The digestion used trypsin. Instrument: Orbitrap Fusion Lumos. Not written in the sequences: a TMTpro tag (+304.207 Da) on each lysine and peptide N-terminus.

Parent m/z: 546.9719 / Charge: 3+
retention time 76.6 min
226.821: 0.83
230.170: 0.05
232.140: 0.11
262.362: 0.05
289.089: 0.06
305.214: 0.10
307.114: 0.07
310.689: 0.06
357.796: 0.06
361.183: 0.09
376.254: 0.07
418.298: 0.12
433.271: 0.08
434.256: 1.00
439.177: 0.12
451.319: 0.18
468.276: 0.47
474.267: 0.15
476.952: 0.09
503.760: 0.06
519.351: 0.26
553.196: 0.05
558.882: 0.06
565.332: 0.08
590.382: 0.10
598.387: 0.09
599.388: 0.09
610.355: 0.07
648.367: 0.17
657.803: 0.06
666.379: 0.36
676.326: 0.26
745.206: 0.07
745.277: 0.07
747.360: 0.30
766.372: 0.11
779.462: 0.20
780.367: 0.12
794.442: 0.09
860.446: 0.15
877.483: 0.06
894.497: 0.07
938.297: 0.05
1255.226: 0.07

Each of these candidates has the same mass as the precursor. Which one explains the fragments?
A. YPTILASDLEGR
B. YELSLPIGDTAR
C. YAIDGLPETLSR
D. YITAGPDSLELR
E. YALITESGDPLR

Option A: YPTILASDLEGR. Looking at matched b and y ions, we get 10 for A, 1 for B, 1 for C, 1 for D and 1 for E.

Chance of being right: 0.99
Interpreted peaks: y2 (232.140), y3 (361.183), y4 (474.267), y6 (676.326), y7 (747.360), y8 (860.446), b1 (468.276), b2 (565.332), b3 (666.379), b4 (779.462), b3-18 (648.367), tag ion (305.214)